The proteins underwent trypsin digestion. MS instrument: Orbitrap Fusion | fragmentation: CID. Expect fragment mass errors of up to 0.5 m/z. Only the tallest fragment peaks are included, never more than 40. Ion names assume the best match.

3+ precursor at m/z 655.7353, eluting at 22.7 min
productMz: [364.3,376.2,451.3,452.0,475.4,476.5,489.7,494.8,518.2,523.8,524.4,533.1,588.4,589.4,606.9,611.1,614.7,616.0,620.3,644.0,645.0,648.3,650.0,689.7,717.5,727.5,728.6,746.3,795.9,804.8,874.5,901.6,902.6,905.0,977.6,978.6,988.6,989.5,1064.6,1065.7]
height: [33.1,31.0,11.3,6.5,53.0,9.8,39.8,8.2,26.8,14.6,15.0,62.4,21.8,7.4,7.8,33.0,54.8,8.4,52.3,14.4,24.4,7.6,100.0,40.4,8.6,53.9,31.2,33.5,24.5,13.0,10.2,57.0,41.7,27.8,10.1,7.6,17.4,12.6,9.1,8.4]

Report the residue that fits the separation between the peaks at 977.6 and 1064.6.
The gap is 87.0, which matches serine (S), residue mass 87.0.

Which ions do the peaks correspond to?
376.2  y1 +K(+229.16)
475.4  y2 +V
588.4  y3 +I
717.5  y4 +E
901.6  y6 +PS
451.3  y6^2
988.6  y7 +S
494.8  y7^2
620.3  y9^2 +LH
727.5  b4
364.3  b4^2
977.6  b6 +LH
1064.6  b7 +S
533.1  b7^2
689.7  b10^2 +PSE
746.3  b11^2 +I
795.9  b12^2 +V
523.8  b7-18^2
616.0  b9-18^2
489.7  b6^2 or y11^3
650.0  prec-18^3
476.5  y2 M+1
589.4  y3 M+1
728.6  b4 M+1
902.6  y6 M+1
978.6  b6 M+1
989.5  y7 M+1

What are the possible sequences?
(+229.16)-RLIDLHSPSEIVK(+229.16)
Confidence in the match: 99%

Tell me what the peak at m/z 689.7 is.
The signal at m/z 689.7 is annotated b10^2: the first 10 residues (RLIDLHSPSE), charge 2+.

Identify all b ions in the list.
b4, b6, b7, b10, b11 and b12.

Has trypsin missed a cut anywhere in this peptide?
1, after R1.